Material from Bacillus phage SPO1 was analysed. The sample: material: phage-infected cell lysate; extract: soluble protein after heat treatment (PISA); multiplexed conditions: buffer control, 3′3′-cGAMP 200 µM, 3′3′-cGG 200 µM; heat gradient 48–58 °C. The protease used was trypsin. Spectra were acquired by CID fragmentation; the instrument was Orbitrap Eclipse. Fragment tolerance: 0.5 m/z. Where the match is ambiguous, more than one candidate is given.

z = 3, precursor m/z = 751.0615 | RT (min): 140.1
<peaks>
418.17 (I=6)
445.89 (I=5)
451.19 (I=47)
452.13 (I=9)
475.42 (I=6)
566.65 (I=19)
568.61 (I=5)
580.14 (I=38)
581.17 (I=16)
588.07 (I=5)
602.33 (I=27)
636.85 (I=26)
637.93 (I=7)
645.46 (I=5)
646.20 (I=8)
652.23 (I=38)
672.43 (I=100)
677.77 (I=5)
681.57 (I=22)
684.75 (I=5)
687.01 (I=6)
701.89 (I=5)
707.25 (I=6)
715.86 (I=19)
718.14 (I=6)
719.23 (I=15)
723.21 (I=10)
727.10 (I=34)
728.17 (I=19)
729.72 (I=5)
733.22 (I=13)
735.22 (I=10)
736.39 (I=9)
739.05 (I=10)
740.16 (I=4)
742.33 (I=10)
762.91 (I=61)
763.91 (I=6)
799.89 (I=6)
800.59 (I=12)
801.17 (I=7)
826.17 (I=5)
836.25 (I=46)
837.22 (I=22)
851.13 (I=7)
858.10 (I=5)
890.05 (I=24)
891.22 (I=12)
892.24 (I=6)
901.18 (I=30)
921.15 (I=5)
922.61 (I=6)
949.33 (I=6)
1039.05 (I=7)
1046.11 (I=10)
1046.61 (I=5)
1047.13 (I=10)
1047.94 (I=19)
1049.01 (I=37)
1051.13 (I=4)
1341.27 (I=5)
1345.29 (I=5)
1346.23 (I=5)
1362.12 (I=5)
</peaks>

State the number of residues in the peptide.
15 amino acid residues.

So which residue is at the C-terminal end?
Lysine, written K.

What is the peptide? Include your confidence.
[TMTpro]-AVLNADDEASAYFEK[TMTpro]
Match confidence: 99%
Other candidates: nothing close

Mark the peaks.
  451.19 y1 +K[TMTpro]
  580.14 y2 +E
  727.10 y3 +F
  588.07 b3 +[TMTpro]-AVL
  566.65 b8^2
  602.33 b9^2 +A
  646.20 b10^2 +S
  681.57 b11^2 +A
  762.91 b12^2 +Y
  836.25 b13^2 +F
  901.18 b14^2 +E
  636.85 b10-H2O^2
  672.43 b11-H2O^2
  452.13 y1 M+1
  581.17 y2 M+1
  728.17 y3 M+1

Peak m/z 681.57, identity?
What appears at m/z 681.57 is b11^2, namely the first 11 residues (AVLNADDEASA), charge 2+.

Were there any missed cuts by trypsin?
No, none.